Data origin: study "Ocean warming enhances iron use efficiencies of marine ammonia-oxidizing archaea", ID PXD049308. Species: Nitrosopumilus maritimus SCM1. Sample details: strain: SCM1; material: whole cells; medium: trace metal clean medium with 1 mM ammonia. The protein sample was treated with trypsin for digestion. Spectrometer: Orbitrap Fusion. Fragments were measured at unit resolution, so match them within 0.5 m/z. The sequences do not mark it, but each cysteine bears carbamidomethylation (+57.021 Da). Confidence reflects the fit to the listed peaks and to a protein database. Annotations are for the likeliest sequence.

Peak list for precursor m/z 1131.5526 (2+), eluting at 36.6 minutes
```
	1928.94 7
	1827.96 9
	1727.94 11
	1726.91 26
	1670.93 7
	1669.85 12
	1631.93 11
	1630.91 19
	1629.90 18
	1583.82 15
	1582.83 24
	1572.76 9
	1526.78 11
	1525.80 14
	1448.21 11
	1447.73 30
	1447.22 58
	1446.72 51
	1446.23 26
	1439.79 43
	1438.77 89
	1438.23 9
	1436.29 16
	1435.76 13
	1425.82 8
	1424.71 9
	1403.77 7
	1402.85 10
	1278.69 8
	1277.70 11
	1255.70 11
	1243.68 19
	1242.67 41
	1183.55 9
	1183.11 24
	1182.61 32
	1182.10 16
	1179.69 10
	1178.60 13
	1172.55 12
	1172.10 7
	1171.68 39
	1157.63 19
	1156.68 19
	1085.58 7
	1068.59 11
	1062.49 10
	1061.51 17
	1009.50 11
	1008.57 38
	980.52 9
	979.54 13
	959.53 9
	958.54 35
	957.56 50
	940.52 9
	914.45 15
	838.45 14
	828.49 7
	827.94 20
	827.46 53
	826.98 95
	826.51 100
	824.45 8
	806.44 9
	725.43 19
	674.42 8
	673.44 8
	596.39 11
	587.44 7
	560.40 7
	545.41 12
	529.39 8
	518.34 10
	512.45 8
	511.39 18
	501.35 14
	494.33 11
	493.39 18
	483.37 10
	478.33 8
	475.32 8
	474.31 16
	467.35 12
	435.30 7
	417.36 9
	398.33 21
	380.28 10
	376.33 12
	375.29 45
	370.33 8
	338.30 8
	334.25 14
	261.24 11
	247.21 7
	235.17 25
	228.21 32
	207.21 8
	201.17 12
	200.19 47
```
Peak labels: 826.51 [y15-H2O++], 1438.77 [y12+], 1439.79 [y12+ 13C], 1242.67 [y10+], 1171.68 [y9+], 1008.57 [y8+], 1726.91 [y16+], 235.17 [b2+], 1582.83 [y14+], 725.43 [y5+], 1243.68 [y10+ 13C], 914.45 [y17++], 1583.82 [y14+ 13C], 334.25 [b3+], 1525.80 [y13+], 838.45 [y6+], 1669.85 [y15+], 467.35 [y3+], 596.39 [y4+], 1526.78 [y13+ 13C], 1727.94 [y16+ 13C], 1009.50 [y8+ 13C], 518.34 [b5-H2O+], 1424.71 [b15+], 806.44 [b9-H2O+], 1827.96 [y17+], 417.36 [b4-H2O+], 207.21 [a2+], 338.30 [y2+], 1425.82 [b15+ 13C], 824.45 [b9+], 435.30 [b4+], 1928.94 [y18+], 1670.93 [y15+ 13C]
Rank 1: AYVTTGSGSPVAYGLLEEEYR
Estimated confidence: 0.99
Elemental formula: C101H152N24O35
Monoisotopic mass: 2261.0852 Da
Mass error: +2.4 ppm
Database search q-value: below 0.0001